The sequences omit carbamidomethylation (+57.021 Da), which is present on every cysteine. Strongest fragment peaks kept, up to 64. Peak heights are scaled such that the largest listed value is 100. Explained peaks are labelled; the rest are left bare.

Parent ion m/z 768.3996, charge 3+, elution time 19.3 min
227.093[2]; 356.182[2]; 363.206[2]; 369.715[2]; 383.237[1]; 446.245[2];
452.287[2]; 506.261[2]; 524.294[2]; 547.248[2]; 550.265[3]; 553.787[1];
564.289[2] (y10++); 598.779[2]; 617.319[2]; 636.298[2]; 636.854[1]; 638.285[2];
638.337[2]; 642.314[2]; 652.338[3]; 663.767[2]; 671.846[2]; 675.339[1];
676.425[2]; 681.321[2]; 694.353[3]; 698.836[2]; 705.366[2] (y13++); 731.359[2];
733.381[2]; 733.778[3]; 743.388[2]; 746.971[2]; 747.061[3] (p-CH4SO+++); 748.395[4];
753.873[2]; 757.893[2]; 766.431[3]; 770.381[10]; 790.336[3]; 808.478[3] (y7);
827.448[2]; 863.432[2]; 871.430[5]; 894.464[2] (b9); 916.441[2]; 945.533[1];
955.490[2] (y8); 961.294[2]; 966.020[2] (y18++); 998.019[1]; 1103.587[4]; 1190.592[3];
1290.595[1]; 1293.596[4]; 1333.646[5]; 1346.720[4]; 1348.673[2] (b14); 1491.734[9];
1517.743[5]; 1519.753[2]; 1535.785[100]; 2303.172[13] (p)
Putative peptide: AEATTLHVAPQGTAM[Oxidation]AVSTFRK
Confidence: 60%
Runners-up: other (prob. 40%)

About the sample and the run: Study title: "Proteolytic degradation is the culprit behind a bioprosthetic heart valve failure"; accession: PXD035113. The sample under study is from Homo sapiens. Digest: trypsin. Instrument | maXis.